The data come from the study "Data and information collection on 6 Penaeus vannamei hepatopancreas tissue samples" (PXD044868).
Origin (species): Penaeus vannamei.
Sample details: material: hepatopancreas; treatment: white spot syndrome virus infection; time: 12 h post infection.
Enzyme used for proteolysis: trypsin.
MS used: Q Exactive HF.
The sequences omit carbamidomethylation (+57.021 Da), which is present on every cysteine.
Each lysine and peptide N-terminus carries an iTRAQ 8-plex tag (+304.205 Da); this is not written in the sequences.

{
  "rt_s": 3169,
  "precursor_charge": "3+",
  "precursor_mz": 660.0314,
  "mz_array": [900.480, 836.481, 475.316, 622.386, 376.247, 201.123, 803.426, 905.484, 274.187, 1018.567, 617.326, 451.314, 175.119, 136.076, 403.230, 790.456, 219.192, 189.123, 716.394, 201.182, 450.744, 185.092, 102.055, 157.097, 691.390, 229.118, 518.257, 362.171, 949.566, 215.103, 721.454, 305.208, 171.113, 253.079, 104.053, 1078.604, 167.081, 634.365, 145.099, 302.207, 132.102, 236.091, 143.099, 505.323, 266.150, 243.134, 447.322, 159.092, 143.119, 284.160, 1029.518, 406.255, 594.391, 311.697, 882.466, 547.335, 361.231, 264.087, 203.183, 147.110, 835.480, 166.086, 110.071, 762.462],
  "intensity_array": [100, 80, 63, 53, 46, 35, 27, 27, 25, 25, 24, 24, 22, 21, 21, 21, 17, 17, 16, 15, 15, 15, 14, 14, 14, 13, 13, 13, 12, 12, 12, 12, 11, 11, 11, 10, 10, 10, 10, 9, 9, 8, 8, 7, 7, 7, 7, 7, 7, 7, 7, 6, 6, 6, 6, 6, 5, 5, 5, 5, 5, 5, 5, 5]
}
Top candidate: AVFVDLEPSVVDEVR 0.99
PTMs: only the fixed ones; Chemical formula: C82[13C]7H144N21[15N]O28; Monoisotopic mass: 1977.0726 Da; Matched intensity: 67%; Backbone bonds with an ion: 14 of 14; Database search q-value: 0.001; Neutral mass: 1977.072 Da
Assignments: 175.119: y1, 274.187: y2, 403.230: y3, 518.257: y4, 617.326: y5, 716.394: y6, 803.426: y7, 900.480: y8, 450.744: y8(2+), 1029.518: y9, 376.247: b1, 475.316: b2, 622.386: b3, 721.454: b4, 836.481: b5, 949.566: b6, 1078.604: b7, 882.466: y8-18, 447.322: a2, 594.391: a3, 157.097: int PS-28, 167.081: int PS-18, 185.092: int PS, 201.123: int DL-28, 215.103: int VD, 229.118: int DL, 243.134: int LE, 266.150: int PSV-18, 284.160: int PSV, 362.171: int FVD, 102.055: Imm-E